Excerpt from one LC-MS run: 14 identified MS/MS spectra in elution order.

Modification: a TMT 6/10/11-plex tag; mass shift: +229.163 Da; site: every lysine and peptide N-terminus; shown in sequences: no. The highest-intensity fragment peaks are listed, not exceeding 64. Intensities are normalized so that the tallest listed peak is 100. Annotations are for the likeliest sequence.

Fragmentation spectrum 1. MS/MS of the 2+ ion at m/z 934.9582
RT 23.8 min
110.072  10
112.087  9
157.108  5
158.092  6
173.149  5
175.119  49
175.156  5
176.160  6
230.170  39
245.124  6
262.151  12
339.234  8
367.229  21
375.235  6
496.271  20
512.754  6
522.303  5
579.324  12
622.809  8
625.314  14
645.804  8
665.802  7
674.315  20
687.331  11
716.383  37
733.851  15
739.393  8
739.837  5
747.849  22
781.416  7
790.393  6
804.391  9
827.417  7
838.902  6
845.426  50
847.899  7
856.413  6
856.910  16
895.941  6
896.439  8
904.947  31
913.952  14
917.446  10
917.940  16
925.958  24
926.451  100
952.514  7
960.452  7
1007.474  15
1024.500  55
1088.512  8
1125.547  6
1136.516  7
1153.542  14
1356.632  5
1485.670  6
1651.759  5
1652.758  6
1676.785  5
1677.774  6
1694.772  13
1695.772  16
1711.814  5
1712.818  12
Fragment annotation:
175.12,y1
262.15,y2
375.24,y3
522.30,y4
579.32,y5
716.38,y6
845.43,y7
960.45,y8
1088.51,y9
622.81,y10 2+
687.33,y11 2+
367.23,b1
496.27,b2
625.31,b3
781.42,b4
1024.50,b6
512.75,b6 2+
1153.54,b7
645.80,b8 2+
674.32,b9 2+
747.85,b10 2+
804.39,b11 2+
847.90,b12 2+
157.11,y1-H2O
158.09,y1-NH3
245.12,y2-NH3
827.42,y7-H2O
1356.63,y11-NH3
1485.67,y12-NH3
1007.47,b6-NH3
1136.52,b7-NH3
665.80,b9-NH3 2+
1676.79,b12-H2O
1677.77,b12-NH3
838.90,b12-H2O 2+
339.23,a1
1125.55,a7
925.96,parent-H2O 2+
926.45,parent-NH3 2+
110.07,immonium H
112.09,immonium R-NH3
230.17,tag ion
Best candidate: HEERQDEHGFISR, 0.99
Formula: C76[13C]4H122N25[15N]O26
Precursor mass error: -5.9 ppm
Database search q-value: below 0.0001
Order not fixed by the main ion series: none

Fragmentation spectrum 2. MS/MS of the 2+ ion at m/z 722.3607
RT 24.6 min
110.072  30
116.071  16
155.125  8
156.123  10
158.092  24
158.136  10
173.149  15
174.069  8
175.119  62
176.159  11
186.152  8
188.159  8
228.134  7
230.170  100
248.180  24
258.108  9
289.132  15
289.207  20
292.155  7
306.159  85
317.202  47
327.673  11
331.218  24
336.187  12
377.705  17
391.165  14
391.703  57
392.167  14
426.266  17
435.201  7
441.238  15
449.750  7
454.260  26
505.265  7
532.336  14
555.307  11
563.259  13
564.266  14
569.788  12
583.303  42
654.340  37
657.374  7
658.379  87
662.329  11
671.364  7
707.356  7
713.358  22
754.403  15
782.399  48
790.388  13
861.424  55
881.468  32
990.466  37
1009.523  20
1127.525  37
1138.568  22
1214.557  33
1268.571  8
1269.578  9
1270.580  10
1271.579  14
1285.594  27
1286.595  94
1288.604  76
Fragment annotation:
175.12,y1
306.16,y2
435.20,y3
563.26,y4
662.33,y5
790.39,y6
861.42,y7
990.47,y8
1127.53,y9
564.27,y9 2+
317.20,b1
454.26,b2
583.30,b3
654.34,b4
782.40,b5
391.70,b5 2+
881.47,b6
441.24,b6 2+
1009.52,b7
505.27,b7 2+
1138.57,b8
569.79,b8 2+
158.09,y1-NH3
289.13,y2-NH3
289.21,a1
426.27,a2
555.31,a3
754.40,a5
713.36,parent-H2O 2+
228.13,int(QV)
258.11,int(QE)
110.07,immonium H
230.17,tag ion
Best candidate: SHEAQVQEMR, 0.99
Formula: C56[13C]4H99N18[15N]O20S
Precursor mass error: -4.9 ppm
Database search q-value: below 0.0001
Order not fixed by the main ion series: none

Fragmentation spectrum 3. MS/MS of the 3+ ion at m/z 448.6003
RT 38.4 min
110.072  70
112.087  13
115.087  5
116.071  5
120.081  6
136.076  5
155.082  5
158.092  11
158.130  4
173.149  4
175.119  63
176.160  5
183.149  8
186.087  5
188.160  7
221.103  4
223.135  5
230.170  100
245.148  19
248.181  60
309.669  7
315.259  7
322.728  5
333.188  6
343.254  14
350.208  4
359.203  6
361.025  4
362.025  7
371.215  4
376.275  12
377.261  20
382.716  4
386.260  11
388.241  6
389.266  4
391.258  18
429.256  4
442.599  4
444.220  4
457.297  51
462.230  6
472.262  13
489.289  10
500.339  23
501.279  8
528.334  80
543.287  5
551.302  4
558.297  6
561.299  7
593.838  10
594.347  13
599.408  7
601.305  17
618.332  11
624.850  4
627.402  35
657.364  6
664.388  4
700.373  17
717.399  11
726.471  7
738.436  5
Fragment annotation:
175.12,y1
388.24,y3
489.29,y4
245.15,y4 2+
618.33,y5
309.67,y5 2+
717.40,y6
359.20,y6 2+
501.28,y9 2+
343.25,b1
457.30,b2
528.33,b3
627.40,b4
726.47,b5
158.09,y1-NH3
371.22,y3-NH3
472.26,y4-NH3
601.31,y5-NH3
700.37,y6-NH3
315.26,a1
500.34,a3
599.41,a4
442.60,parent-H2O 3+
186.09,int(NA)
444.22,int(ETGR)
112.09,immonium R-NH3
230.17,tag ion
Best candidate: INAVVETGRR, 0.99
Formula: C54[13C]4H103N18[15N]O17
Precursor mass error: -6.9 ppm
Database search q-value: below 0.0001
Order not fixed by the main ion series: G8-R9

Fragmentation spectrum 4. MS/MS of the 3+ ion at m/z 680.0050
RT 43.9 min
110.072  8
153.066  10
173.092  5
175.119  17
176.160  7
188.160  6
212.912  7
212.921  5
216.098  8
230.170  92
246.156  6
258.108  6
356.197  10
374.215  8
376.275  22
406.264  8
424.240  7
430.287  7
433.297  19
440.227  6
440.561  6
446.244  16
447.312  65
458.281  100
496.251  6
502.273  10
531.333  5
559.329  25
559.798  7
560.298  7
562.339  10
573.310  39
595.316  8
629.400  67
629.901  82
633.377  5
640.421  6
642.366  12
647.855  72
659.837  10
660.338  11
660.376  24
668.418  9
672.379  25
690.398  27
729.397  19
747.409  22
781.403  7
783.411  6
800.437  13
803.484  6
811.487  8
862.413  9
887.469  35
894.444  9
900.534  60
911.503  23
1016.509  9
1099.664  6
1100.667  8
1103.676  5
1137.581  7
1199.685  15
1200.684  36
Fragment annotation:
175.12,y1
246.16,y2
374.22,y3
502.27,y4
573.31,y5
672.38,y6
800.44,y7
887.47,y8
1016.51,y9
446.24,b2
559.33,b3
660.38,b4
747.41,b5
894.44,b6
783.41,y7-NH3
642.37,b4-H2O
729.40,b5-H2O
531.33,a3
230.17,tag ion
Best candidate: DTLTSM[Oxidation]QESQVAQQAR, 0.99
Formula: C79[13C]4H141N24[15N]O32S
Precursor mass error: -3.3 ppm
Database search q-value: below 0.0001
Order not fixed by the main ion series: D1-T2

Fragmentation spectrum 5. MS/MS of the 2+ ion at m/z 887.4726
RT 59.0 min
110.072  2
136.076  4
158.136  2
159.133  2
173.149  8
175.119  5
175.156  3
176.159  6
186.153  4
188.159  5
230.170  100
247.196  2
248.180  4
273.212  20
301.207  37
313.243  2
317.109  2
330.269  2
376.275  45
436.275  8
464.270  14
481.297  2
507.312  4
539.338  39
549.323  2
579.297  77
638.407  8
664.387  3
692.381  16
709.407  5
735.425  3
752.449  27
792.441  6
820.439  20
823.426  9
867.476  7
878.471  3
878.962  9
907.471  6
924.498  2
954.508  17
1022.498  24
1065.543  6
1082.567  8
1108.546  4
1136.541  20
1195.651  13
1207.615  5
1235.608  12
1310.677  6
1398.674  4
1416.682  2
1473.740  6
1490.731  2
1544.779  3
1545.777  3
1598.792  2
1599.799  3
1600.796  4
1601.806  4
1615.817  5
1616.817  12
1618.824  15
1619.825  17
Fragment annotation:
376.28,y1
539.34,y2
638.41,y3
752.45,y4
867.48,y5
954.51,y6
1082.57,y7
1195.65,y8
1310.68,y9
1473.74,y10
301.21,b1
464.27,b2
579.30,b3
692.38,b4
820.44,b5
907.47,b6
1022.50,b7
1136.54,b8
1235.61,b9
1398.67,b10
735.43,y4-NH3
1065.54,y7-NH3
273.21,a1
436.28,a2
664.39,a4
792.44,a5
1108.55,a8
1207.62,a9
878.47,parent-H2O 2+
878.96,parent-NH3 2+
317.11,int(SDN)
136.08,immonium Y
230.17,tag ion
Best candidate: AYDLQSDNVYK, 0.99
Formula: C74[13C]8H126N16[15N]2O25
Precursor mass error: -2.5 ppm
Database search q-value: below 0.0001
Order not fixed by the main ion series: none

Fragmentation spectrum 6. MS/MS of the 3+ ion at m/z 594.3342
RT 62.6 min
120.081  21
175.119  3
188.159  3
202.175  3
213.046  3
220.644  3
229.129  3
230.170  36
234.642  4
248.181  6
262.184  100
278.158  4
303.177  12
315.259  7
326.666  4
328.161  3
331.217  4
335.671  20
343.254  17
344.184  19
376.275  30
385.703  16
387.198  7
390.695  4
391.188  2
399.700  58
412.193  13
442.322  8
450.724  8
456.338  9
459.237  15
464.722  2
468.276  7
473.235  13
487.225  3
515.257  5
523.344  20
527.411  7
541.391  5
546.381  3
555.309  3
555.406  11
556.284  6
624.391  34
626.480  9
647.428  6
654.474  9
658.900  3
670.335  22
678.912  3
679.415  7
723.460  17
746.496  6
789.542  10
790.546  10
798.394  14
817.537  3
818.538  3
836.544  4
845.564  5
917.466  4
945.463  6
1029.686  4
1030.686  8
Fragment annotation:
376.28,y1
523.34,y2
624.39,y3
723.46,y4
836.54,y5
331.22,b1
468.28,b2
234.64,b2 2+
555.31,b3
278.16,b3 2+
670.34,b4
335.67,b4 2+
798.39,b5
399.70,b5 2+
945.46,b6
473.24,b6 2+
818.54,y5-H2O
326.67,b4-H2O 2+
390.70,b5-H2O 2+
391.19,b5-NH3 2+
464.72,b6-NH3 2+
917.47,a6
120.08,immonium F
230.17,tag ion
Best candidate: THSDQFLVTFK, 0.99
Formula: C77[13C]8H131N17[15N]2O22
Precursor mass error: -6.6 ppm
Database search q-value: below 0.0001
Order not fixed by the main ion series: none

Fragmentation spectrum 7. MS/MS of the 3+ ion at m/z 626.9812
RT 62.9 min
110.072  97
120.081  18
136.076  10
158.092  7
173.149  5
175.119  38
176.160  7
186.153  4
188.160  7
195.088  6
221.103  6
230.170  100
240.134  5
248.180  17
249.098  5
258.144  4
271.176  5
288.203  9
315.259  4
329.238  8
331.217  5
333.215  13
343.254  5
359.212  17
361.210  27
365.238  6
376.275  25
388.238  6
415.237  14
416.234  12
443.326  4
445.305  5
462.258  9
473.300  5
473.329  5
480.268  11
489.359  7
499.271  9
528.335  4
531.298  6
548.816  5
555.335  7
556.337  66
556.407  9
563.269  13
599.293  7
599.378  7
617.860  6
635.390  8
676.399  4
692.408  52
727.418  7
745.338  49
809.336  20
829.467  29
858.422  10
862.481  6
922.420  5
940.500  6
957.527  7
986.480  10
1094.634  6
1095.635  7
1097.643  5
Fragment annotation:
175.12,y1
288.20,y2
635.39,y5
692.41,y6
829.47,y7
415.24,y7 2+
957.53,y8
416.23,b2
563.27,b3
809.34,b5
922.42,b6
158.09,y1-NH3
271.18,y2-NH3
940.50,y8-NH3
499.27,b3-CH4SO
745.34,b5-CH4SO
858.42,b6-CH4SO
986.48,b7-CH4SO
388.24,a2
240.13,int(GSL-H2O)
258.14,int(GSL)
110.07,immonium H
120.08,immonium F
230.17,tag ion
Best candidate: GEM[Oxidation]MDLQHGSLFLR, 0.98
Formula: C78[13C]4H132N21[15N]O24S2
Precursor mass error: -6.0 ppm
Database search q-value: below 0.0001
Order not fixed by the main ion series: G1-E2, M4-D5, S10-F12

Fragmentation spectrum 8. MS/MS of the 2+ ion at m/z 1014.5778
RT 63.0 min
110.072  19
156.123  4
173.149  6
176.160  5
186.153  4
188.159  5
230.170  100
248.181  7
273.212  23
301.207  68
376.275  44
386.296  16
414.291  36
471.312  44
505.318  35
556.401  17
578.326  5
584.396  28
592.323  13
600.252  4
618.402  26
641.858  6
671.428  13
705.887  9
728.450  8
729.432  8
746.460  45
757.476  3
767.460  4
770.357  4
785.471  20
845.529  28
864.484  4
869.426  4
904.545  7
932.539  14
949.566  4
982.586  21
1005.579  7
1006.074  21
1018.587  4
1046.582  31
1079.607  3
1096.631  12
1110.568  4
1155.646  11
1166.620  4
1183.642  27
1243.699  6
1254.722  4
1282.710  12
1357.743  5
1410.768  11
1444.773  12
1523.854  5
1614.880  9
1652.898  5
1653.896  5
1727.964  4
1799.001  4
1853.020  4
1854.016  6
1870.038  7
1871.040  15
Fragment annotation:
376.28,y1
505.32,y2
618.40,y3
746.46,y4
845.53,y5
982.59,y6
1096.63,y7
1243.70,y8
1357.74,y9
1444.77,y10
1614.88,y12
1727.96,y13
864.48,y13 2+
301.21,b1
414.29,b2
471.31,b3
584.40,b4
671.43,b5
785.47,b6
932.54,b7
1046.58,b8
1183.64,b9
592.32,b9 2+
1282.71,b10
641.86,b10 2+
1410.77,b11
705.89,b11 2+
1523.85,b12
1652.90,b13
728.45,y4-H2O
729.43,y4-NH3
1079.61,y7-NH3
767.46,b6-H2O
1166.62,b9-NH3
273.21,a1
386.30,a2
556.40,a4
757.48,a6
904.55,a7
1018.59,a8
1155.65,a9
1254.72,a10
1005.58,parent-H2O 2+
1006.07,parent-NH3 2+
110.07,immonium H
230.17,tag ion
1653.90,b13 iso1
Best candidate: AIGISNFNHVQIEK, 0.99
Formula: C86[13C]8H152N22[15N]2O25
Precursor mass error: -7.8 ppm
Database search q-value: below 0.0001
Order not fixed by the main ion series: none

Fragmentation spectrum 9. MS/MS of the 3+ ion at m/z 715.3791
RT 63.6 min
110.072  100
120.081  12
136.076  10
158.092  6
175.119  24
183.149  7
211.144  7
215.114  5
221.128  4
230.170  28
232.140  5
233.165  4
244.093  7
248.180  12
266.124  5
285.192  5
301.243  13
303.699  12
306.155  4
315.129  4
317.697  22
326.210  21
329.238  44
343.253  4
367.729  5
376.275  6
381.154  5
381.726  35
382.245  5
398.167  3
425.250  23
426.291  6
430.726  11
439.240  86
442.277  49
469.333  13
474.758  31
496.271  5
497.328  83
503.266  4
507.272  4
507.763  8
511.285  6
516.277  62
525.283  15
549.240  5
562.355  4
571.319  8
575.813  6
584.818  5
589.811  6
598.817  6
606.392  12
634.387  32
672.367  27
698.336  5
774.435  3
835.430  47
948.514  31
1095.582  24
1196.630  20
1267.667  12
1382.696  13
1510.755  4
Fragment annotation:
175.12,y1
232.14,y2
442.28,y4
571.32,y5
672.37,y6
835.43,y7
1095.58,y9
1267.67,y11
1382.70,y12
1510.76,y13
329.24,b1
426.29,b2
497.33,b3
634.39,b4
317.70,b4 2+
381.73,b5 2+
439.24,b6 2+
948.51,b7
474.76,b7 2+
525.28,b8 2+
1196.63,b9
598.82,b9 2+
158.09,y1-NH3
215.11,y2-NH3
425.25,y4-NH3
430.73,b6-NH3 2+
516.28,b8-H2O 2+
589.81,b9-H2O 2+
301.24,a1
469.33,a3
606.39,a4
183.15,int(PL-CO)
211.14,int(PL)
244.09,int(QD)
266.12,int(HQ)
306.16,int(PAH)
315.13,int(QDA)
381.15,int(HQD)
549.24,int(PAHQD)
110.07,immonium H
120.08,immonium F
136.08,immonium Y
230.17,tag ion
Best candidate: VPAHQDATFLYTEPLGR, 0.99
Formula: C95[13C]4H151N24[15N]O28
Precursor mass error: -5.1 ppm
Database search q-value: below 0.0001
Order not fixed by the main ion series: P14-L15

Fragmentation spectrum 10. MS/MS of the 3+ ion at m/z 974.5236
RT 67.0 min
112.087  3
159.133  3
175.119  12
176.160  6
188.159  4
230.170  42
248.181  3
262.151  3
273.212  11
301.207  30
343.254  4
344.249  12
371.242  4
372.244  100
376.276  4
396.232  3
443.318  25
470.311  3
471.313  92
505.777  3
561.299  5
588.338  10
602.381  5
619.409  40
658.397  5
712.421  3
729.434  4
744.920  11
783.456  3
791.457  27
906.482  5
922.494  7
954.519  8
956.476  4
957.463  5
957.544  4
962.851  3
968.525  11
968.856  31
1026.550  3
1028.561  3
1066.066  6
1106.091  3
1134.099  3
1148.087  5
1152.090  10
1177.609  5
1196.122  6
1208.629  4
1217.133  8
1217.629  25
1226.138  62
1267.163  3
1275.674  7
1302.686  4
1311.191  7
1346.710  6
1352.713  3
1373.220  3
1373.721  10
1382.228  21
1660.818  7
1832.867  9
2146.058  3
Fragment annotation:
175.12,y1
262.15,y2
619.41,y3
791.46,y5
396.23,y5 2+
906.48,y6
588.34,y8 2+
744.92,y11 2+
1026.55,y16 2+
1134.10,y19 2+
1177.61,y20 2+
1226.14,y21 2+
1275.67,y22 2+
1311.19,y23 2+
301.21,b1
372.24,b2
471.31,b3
712.42,b6
783.46,b7
1028.56,b10
1066.07,b19 2+
1152.09,b21 2+
602.38,y3-NH3
1217.13,y21-H2O 2+
1217.63,y21-NH3 2+
1267.16,y22-NH3 2+
1302.69,y23-NH3 2+
273.21,a1
344.25,a2
443.32,a3
968.53,parent-H2O 3+
968.86,parent-NH3 3+
112.09,immonium R-NH3
230.17,tag ion
Best candidate: AAVPSGASTGIYEALELRDGDKSR, 0.99
Formula: C120[13C]8H211N33[15N]2O42
Precursor mass error: -5.8 ppm
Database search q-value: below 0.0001
Order not fixed by the main ion series: T9-G10, I11-E13, A14-E16, L17-R18, G20-D21

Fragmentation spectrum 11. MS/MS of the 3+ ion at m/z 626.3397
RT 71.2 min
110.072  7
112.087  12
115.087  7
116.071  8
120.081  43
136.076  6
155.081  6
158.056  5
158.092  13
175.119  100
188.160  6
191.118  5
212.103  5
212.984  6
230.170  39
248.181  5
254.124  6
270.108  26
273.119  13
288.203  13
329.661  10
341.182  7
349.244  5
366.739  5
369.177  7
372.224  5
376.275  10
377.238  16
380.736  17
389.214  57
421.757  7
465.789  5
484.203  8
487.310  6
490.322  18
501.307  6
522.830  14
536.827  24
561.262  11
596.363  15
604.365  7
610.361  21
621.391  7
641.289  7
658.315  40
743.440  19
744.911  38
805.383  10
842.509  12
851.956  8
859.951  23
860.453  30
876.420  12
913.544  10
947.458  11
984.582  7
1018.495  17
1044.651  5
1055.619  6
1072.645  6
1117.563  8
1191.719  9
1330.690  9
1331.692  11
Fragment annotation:
175.12,y1
389.21,y3
561.26,y5
658.32,y6
329.66,y6 2+
805.38,y7
876.42,y8
947.46,y9
1018.50,y10
1117.56,y11
377.24,b1
490.32,b2
604.37,b3
380.74,b4 2+
465.79,b6 2+
501.31,b7 2+
1072.65,b8
536.83,b8 2+
610.36,b9 2+
744.91,b12 2+
851.96,b14 2+
158.09,y1-NH3
273.12,y2-NH3
641.29,y6-NH3
743.44,b4-NH3
372.22,b4-NH3 2+
842.51,b5-NH3
421.76,b5-NH3 2+
913.54,b6-NH3
984.58,b7-NH3
1055.62,b8-NH3
349.24,a1
1044.65,a8
155.08,int(PG)
270.11,int(PGD)
369.18,int(PGDV)
484.20,int(PGDVD)
112.09,immonium R-NH3
120.08,immonium F
230.17,tag ion
Best candidate: FLNRVAAAFPGDVDR, 0.99
Formula: C82[13C]4H134N23[15N]O23
Precursor mass error: -9.9 ppm
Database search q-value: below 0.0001
Order not fixed by the main ion series: G11-D12, V13-D14

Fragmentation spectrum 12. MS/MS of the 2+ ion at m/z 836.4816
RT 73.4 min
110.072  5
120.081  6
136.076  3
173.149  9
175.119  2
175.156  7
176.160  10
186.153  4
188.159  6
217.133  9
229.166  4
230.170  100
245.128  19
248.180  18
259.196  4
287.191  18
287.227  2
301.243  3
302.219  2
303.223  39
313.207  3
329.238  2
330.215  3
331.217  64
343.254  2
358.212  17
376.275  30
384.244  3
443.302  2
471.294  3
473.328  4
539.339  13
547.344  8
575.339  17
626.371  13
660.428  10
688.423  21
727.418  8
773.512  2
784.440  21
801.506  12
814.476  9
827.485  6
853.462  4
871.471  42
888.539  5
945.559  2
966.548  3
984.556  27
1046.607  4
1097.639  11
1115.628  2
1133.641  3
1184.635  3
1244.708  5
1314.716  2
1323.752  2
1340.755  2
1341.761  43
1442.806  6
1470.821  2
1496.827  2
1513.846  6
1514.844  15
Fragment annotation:
376.28,y1
539.34,y2
626.37,y3
727.42,y4
784.44,y5
871.47,y6
984.56,y7
1097.64,y8
1244.71,y9
1341.76,y10
331.22,b1
575.34,b3
688.42,b4
801.51,b5
888.54,b6
945.56,b7
1046.61,b8
1133.64,b9
853.46,y6-H2O
966.55,y7-H2O
1323.75,y10-H2O
1115.63,b9-H2O
303.22,a1
547.34,a3
660.43,a4
773.51,a5
827.49,parent-H2O 2+
217.13,int(PF-CO)
245.13,int(PF)
358.21,int(PFL)
471.29,int(PFLL)
120.08,immonium F
136.08,immonium Y
230.17,tag ion
Best candidate: TPFLLSGTSYK, 0.99
Formula: C73[13C]8H128N14[15N]2O21
Precursor mass error: -9.7 ppm
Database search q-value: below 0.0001
Order not fixed by the main ion series: none

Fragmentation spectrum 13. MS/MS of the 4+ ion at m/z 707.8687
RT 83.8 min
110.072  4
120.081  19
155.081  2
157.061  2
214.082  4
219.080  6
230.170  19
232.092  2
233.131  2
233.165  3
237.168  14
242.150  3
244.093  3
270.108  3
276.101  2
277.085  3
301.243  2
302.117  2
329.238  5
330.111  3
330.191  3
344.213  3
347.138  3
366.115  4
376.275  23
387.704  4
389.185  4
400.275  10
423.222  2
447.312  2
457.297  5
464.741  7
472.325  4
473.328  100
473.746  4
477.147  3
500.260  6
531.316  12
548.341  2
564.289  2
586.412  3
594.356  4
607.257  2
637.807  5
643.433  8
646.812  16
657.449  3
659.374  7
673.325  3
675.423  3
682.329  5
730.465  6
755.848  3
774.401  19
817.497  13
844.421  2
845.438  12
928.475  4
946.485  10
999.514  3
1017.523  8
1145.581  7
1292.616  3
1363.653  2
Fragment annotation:
376.28,y1
473.33,y2
237.17,y2 2+
586.41,y3
643.43,y4
730.47,y5
817.50,y6
329.24,b1
400.28,b2
531.32,b3
659.37,b4
774.40,b5
845.44,b6
946.49,b7
1017.52,b8
1145.58,b9
1292.62,b10
1363.65,b11
594.36,y9-H2O 2+
928.48,b7-H2O
999.51,b8-H2O
301.24,a1
214.08,int(SSG-H2O)
219.08,int(M[Oxidation]A)
232.09,int(SSG)
242.15,int(LQ)
244.09,int(QD)
276.10,int(QM[Oxidation])
347.14,int(AQM[Oxidation])
366.12,int(M[Oxidation]AM[Oxidation])
389.19,int(M[Oxidation]LQ)
120.08,immonium F
230.17,tag ion
Best candidate: VAMQDATAQM[Oxidation]AM[Oxidation]LQFISSGLPK, 0.99
Formula: C117[13C]8H208N28[15N]2O37S3
Precursor mass error: -8.2 ppm
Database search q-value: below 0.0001
Order not fixed by the main ion series: M12-I16

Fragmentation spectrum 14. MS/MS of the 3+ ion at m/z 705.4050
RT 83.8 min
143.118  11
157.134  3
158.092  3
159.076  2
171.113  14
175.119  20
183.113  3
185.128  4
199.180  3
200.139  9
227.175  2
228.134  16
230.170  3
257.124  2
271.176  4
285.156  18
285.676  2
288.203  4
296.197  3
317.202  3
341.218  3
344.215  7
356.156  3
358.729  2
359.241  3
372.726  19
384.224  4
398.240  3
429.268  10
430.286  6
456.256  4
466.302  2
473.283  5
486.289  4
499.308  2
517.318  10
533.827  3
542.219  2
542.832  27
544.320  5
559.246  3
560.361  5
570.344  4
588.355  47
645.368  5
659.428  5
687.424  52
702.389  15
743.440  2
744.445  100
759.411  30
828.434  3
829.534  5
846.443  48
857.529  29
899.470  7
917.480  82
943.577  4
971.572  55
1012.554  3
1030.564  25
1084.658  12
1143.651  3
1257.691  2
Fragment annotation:
175.12,y1
288.20,y2
359.24,y3
473.28,y4
544.32,y5
645.37,y6
702.39,y7
759.41,y8
846.44,y9
917.48,y10
1030.56,y11
1143.65,y12
1257.69,y13
317.20,b1
430.29,b2
517.32,b3
588.36,b4
687.42,b5
744.45,b6
857.53,b7
971.57,b8
1084.66,b9
158.09,y1-NH3
271.18,y2-NH3
456.26,y4-NH3
828.43,y9-H2O
899.47,y10-H2O
1012.55,y11-H2O
499.31,b3-H2O
570.34,b4-H2O
560.36,a4
659.43,a5
829.53,a7
943.58,a8
143.12,int(AV-CO)
157.13,int(IA-CO)
159.08,int(SA)
171.11,int(AV)
185.13,int(IA)
199.18,int(LI-CO)
200.14,int(LN-CO)
227.18,int(LI)
228.13,int(LN)
257.12,int(ANA)
285.16,int(GLN)
341.22,int(LNL)
384.22,int(VGLN)
398.24,int(GLNL)
230.17,tag ion
Best candidate: SLSAVGLNLIASGGTANALR, 0.99
Formula: C88[13C]4H161N26[15N]O29
Precursor mass error: -6.0 ppm
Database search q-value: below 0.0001
Order not fixed by the main ion series: none

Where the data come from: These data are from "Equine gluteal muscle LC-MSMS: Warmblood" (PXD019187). The specimen is from Equus caballus. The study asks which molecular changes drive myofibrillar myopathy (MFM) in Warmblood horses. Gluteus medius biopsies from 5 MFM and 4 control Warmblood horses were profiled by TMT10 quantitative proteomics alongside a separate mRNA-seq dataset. The sample: strain: Warmblood; material: gluteus medius muscle; mixed groups: myofibrillar myopathy and control horses in one TMT10 set; extract: RIPA buffer protein extract, tryptic peptides. The enzyme used for digestion was trypsin. Tandem mass spectra were obtained on Q Exactive HF.